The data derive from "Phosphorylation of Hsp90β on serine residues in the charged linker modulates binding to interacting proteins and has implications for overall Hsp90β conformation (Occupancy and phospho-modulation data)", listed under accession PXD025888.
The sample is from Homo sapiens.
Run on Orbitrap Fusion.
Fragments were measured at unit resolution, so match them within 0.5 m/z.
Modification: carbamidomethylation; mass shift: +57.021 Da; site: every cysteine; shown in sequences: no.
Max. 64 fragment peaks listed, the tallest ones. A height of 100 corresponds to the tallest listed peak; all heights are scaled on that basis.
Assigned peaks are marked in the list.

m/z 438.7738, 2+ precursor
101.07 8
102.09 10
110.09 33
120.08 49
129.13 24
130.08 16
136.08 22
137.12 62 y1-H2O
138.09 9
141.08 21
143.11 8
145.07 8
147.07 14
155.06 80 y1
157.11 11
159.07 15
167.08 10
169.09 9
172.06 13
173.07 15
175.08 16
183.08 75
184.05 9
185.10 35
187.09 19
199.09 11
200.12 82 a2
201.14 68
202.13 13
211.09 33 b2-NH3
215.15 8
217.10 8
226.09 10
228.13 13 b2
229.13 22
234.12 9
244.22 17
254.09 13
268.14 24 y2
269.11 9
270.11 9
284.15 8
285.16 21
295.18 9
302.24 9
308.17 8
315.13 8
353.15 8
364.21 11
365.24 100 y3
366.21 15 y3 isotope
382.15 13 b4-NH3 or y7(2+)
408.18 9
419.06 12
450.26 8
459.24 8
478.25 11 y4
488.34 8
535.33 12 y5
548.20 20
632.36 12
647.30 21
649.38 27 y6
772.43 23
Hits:
1. NLNGLPIK(+8) (0.99)
Elemental formula: C33[13C]6H69N9[15N]2O11
Monoisotopic mass: 875.5320 Da
Intensity explained: 36%
Backbone bonds with an ion: 6 of 7
Species: Homo sapiens